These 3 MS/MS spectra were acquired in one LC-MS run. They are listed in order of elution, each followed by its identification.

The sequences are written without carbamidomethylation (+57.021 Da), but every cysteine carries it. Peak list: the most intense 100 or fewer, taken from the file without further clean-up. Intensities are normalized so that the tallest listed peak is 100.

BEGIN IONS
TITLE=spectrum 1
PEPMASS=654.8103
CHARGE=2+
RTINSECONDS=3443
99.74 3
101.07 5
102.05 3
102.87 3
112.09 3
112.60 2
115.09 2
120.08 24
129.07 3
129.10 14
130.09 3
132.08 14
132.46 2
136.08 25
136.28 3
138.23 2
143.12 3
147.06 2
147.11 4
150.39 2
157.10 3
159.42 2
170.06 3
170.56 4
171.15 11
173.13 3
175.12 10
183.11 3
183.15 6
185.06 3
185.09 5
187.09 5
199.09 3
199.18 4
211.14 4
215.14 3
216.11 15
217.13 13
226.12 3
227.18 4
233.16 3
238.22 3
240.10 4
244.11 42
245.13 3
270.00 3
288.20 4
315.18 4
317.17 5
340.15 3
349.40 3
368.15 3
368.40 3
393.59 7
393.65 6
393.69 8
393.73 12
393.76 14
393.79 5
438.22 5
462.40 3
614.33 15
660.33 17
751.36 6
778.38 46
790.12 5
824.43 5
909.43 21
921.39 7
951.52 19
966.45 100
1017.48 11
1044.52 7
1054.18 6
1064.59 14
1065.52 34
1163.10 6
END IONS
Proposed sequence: GWVGMGGSMLGTR (confidence 90%)
PTMs: none
Precursor mass error: -4.1 ppm
Intensity explained: 40%
Peak labels: 175.12: y1, 778.38: y8, 909.43: y9, 966.45: y10, 1065.52: y11, 244.11: b2, 315.18: y3-H2O, 216.11: a2, 112.09: Imm-R-NH3

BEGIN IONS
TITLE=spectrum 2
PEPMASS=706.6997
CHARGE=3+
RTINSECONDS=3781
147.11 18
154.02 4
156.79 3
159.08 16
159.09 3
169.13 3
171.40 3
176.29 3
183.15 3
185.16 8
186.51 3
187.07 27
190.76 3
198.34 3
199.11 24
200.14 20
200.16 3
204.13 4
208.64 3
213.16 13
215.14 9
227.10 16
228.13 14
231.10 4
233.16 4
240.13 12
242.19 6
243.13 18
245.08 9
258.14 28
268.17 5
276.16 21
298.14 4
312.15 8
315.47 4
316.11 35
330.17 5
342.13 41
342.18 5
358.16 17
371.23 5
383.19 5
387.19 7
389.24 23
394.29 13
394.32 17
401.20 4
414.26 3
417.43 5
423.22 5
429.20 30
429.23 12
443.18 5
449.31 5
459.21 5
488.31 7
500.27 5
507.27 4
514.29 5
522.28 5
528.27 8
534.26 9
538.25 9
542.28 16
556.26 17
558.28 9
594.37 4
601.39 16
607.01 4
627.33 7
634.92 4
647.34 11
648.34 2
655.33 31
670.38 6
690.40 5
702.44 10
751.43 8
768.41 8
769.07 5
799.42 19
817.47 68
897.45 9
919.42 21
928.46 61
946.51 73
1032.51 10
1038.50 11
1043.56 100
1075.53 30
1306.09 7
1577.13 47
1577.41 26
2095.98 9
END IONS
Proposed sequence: ADELLKEEFPEDTLVIEK (confidence 99%)
PTMs: none
Precursor mass error: -0.3 ppm
Intensity explained: 69%
Protein match: Spectrin alpha chain (A0A5K4F8H0)
Peak labels: 147.11: y1, 276.16: y2, 389.24: y3, 488.31: y4, 601.39: y5, 702.44: y6, 817.47: y7, 946.51: y8, 1043.56: y9, 522.28: y9²⁺, 187.07: b2, 316.11: b3, 429.20: b4, 542.28: b5, 670.38: b6, 799.42: b7, 928.46: b8, 1075.53: b9, 258.14: y2-H2O, 371.23: y3-H2O, 159.08: a2, 401.20: a4, 514.29: a5, 185.16: internal-LV-CO, 199.11: internal-PE-CO, 213.16: internal-LV, 215.14: internal-TL, 227.10: internal-PE, 242.19: internal-LK, 243.13: internal-EL, 245.08: internal-DE, 312.15: internal-DTL-H2O, 330.17: internal-DTL, 342.13: internal-PED, 358.16: internal-DEL, 387.19: internal-KEE, 429.23: internal-DTLV, 443.18: internal-PEDT, 459.21: internal-EDTL, 500.27: internal-LKEE, 534.26: internal-KEEF, 556.26: internal-PEDTL, 655.33: internal-PEDTLV

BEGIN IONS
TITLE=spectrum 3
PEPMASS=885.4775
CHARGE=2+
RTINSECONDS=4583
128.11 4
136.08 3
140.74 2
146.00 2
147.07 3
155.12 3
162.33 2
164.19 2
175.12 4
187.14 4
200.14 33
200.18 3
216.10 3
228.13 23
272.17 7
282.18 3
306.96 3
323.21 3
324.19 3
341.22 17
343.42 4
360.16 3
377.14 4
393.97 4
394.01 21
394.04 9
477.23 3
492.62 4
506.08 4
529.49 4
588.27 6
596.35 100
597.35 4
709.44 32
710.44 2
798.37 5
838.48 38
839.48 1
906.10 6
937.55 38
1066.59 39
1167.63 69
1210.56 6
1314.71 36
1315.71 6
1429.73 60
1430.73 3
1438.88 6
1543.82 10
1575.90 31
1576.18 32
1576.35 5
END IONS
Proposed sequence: NLLDFTEVEIPVQPR (confidence 99%)
PTMs: none
Precursor mass error: +2.5 ppm
Intensity explained: 72%
Protein match: Agenet-like domain-containing protein (A0A3Q0KGB7)
Peak labels: 175.12: y1, 272.17: y2, 596.35: y5, 709.44: y6, 838.48: y7, 937.55: y8, 1066.59: y9, 1167.63: y10, 1314.71: y11, 1429.73: y12, 228.13: b2, 341.22: b3, 323.21: b3-H2O, 324.19: b3-NH3, 200.14: a2, 477.23: internal-LDFT, 597.35: y5 13C, 710.44: y6 13C, 839.48: y7 13C, 1315.71: y11 13C, 1430.73: y12 13C

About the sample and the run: Taxon: Schistosoma mansoni. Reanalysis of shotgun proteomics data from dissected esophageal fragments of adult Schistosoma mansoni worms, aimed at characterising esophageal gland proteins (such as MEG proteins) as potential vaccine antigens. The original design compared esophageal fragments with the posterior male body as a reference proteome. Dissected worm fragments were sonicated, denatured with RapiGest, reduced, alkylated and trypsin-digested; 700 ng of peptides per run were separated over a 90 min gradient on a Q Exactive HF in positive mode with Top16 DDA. Proteins were cut into peptides with trypsin. Measurements were performed with Q Exactive HF as the instrument.